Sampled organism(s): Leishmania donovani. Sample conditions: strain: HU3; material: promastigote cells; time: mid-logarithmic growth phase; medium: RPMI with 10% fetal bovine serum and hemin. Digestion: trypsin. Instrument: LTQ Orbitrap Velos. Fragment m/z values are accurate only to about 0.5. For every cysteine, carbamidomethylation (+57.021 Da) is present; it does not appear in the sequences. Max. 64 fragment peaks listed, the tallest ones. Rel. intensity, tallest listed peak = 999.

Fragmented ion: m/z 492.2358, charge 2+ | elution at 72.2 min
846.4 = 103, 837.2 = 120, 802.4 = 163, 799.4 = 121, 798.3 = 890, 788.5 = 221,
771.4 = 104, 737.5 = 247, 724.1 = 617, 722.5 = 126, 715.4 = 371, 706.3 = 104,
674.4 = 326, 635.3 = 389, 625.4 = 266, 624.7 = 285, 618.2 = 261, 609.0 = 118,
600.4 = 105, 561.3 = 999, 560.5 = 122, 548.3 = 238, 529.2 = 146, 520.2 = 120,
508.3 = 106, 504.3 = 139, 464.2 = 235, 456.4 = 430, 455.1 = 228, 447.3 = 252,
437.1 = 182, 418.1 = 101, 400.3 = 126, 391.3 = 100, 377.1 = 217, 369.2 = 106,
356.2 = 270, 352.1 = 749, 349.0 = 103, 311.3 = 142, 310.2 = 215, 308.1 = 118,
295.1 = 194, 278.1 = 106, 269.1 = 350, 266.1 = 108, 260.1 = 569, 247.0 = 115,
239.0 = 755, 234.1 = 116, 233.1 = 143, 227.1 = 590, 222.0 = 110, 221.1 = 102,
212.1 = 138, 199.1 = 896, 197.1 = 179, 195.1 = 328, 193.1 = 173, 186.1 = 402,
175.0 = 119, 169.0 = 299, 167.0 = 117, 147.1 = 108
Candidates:
1. GQYDELMK, 90%
Formula: C42H66N10O15S
Monoisotopic mass: 982.4430 Da
Error: +14.3 ppm
Bonds covered: 6 of 7
Source protein: Alanine--tRNA ligase (CGC20_16100, A0A3Q8ICG8)
Precursor neutral mass: 982.457 Da
Fragment assignments: 147.1: y1 | 278.1: y2 | 391.3: y3 | 520.2: y4 | 635.3: y5 | 798.3: y6 | 186.1: b2 | 349.0: b3 | 464.2: b4 | 706.3: b6 | 837.2: b7 | 260.1: y2-18 | 169.0: b2-17 | 799.4: y6 M+1